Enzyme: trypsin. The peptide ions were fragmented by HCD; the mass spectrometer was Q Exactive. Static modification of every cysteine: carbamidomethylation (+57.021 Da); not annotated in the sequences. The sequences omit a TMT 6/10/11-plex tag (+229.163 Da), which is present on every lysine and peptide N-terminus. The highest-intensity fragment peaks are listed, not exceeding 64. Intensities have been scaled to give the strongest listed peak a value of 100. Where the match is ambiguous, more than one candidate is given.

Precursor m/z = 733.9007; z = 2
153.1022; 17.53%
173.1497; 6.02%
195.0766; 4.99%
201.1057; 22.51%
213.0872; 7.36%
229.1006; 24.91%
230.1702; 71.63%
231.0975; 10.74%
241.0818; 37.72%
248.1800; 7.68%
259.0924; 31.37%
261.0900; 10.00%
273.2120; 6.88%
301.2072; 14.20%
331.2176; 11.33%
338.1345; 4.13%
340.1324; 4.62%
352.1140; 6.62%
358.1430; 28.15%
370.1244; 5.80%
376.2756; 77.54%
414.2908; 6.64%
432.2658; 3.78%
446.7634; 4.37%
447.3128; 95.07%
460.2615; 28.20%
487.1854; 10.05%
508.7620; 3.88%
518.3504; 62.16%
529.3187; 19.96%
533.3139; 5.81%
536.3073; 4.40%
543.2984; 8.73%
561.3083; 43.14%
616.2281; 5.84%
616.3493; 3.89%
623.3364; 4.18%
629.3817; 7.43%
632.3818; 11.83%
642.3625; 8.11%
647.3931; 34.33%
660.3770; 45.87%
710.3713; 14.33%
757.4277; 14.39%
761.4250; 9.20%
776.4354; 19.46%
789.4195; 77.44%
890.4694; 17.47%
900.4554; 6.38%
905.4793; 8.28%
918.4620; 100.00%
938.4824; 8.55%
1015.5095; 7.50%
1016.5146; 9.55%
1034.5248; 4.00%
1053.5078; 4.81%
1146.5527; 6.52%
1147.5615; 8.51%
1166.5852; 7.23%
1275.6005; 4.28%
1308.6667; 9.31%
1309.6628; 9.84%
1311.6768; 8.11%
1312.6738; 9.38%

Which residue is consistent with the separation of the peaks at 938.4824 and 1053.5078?
With a residue mass of 115.0269, aspartate (D) matches the gap of 115.0254.

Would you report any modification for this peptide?
The answer is no.

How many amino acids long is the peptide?
It has 9 residues.

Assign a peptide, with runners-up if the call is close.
{"ALDLDSSCK": 0.99}

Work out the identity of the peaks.
y1 (376.2756), y2 (536.3073), y3 (623.3364), y4 (710.3713), y6 (938.4824), y7 (1053.5078), y8 (1166.5852), b1 (301.2072), b2 (414.2908), b3 (529.3187), b5 (757.4277), a1 (273.2120), intact tag (230.1702)

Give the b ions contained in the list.
b1, b2, b3 and b5.

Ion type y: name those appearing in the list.
y1, y2, y3, y4, y6, y7 and y8.

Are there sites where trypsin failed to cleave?
None present.